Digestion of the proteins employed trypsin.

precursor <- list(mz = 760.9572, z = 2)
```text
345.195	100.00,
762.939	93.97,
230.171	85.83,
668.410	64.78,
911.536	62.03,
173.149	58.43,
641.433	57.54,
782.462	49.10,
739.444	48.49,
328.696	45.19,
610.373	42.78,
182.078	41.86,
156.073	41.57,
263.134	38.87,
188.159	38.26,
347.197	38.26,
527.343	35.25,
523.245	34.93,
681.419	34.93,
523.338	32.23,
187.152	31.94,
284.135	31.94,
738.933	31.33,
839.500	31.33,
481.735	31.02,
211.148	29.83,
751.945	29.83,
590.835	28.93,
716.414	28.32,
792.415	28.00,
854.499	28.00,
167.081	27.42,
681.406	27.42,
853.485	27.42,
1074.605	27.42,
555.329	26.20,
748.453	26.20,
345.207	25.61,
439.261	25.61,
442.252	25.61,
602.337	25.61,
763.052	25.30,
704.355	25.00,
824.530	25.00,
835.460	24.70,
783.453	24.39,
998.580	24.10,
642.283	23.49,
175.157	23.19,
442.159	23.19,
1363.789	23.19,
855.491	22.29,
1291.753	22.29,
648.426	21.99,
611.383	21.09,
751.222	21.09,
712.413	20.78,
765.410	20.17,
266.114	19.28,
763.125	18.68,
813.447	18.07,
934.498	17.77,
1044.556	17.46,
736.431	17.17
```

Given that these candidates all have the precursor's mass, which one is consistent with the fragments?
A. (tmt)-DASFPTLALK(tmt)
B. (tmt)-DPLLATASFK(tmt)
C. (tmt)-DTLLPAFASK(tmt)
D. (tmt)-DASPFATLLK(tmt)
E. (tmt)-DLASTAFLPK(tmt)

B, that is, (tmt)-DPLLATASFK(tmt).

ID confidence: almost certain, 99%
Assigned peaks:
m/z 345.195: b1
m/z 230.171: whole tag
m/z 668.410: b4
m/z 911.536: b7
m/z 782.462: y5
m/z 739.444: b5
m/z 610.373: y3
m/z 527.343: a3
m/z 681.419: y4
m/z 523.338: y2
m/z 751.945: precursor-H2O²⁺
m/z 853.485: y6
m/z 555.329: b3
m/z 442.252: b2
m/z 998.580: b8